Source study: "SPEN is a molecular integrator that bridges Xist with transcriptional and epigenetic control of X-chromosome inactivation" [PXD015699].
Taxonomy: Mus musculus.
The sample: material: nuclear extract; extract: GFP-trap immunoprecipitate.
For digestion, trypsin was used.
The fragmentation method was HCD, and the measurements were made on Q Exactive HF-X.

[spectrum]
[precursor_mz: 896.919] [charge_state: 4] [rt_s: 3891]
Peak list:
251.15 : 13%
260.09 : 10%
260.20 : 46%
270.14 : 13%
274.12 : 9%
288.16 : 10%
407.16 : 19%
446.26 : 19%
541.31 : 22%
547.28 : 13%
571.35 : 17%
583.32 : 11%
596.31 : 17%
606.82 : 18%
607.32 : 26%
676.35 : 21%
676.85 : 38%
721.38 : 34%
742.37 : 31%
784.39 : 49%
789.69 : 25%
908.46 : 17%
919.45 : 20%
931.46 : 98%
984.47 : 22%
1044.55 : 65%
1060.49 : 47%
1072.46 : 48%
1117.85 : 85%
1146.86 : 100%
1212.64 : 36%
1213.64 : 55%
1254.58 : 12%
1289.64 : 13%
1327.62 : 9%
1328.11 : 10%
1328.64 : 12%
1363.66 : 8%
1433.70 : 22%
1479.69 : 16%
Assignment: M(ox)GCLLKFSGDLDDQTCREDLHFLFSNHGEIK 90%
Modified residues: oxidation on M1 | Chemical formula: C155H238N42O50S3 | Backbone bonds with an ion: 9 of 30 | Source protein: Lupus La protein homolog (Ssb, P32067) | Residues whose order the peaks leave open: M1-D19, L20-H21, S25-N26, G28-E29
Assignments: int. LH 251.15, int. SGD 260.09, y2 260.20, int. FSGD 407.16, y4 446.26, y5 583.32, y10^2 596.31, y12^2 721.38, y7 784.39, y8 931.46, y9 1044.55, b19^2 1072.46, b30^3 1146.86, b23^2 1327.62